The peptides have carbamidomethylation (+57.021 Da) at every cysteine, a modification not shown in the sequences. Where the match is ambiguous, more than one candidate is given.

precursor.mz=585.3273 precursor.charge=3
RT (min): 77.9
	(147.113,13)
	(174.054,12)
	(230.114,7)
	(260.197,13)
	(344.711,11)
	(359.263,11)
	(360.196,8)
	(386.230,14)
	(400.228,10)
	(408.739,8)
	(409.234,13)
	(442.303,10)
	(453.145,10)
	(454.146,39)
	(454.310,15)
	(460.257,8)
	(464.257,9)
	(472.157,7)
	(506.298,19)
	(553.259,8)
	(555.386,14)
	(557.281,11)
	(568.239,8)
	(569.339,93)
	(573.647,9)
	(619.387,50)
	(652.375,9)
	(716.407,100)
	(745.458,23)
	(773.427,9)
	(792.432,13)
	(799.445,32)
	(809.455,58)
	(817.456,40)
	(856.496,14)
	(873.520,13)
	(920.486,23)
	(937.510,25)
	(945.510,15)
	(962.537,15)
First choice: LRALDFTQW[Trp->Kynurenin]LM[Oxidation]VLK
Conf.: strong
PTMs: oxidation to kynurenine on W9 and oxidation on M11
Monoisotopic mass: 1752.9597 Da
Intensity explained: 77%
Bond coverage: 10 of 13
Protein match: Sarcoplasmic/endoplasmic reticulum calcium ATPase 1 (Atp2a1, Q8R429)
Residues: 959-972
Species: Mus musculus
Stretches of unproven order: L1-L4
Peak labels:
  147.11 y1
  230.11 internal TQ
  260.20 y2
  359.26 y3
  360.20 internal LM[Oxidation]V
  400.23 b7-H2O++
  409.23 b7++
  442.30 y4-CH4SO
  454.31 b4
  464.26 b8-H2O++
  506.30 y4
  555.39 y5-CH4SO
  569.34 b5
  619.39 y5
  716.41 b6
  745.46 y6-CH4SO
  792.43 y6-NH3
  799.45 b7-H2O
  809.46 y6
  817.46 b7
  873.52 y7-CH4SO
  920.49 y7-NH3
  937.51 y7
  945.51 b8

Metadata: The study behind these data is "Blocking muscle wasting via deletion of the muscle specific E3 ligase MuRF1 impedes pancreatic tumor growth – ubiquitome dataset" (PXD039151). The sample originates from Mus musculus. Sample details: material: tibialis anterior muscle (pooled); extract: diGly (K-ε-GG) ubiquitin remnant peptide enrichment. The digestion used trypsin. MS instrument: Orbitrap Fusion Lumos | fragmentation: HCD.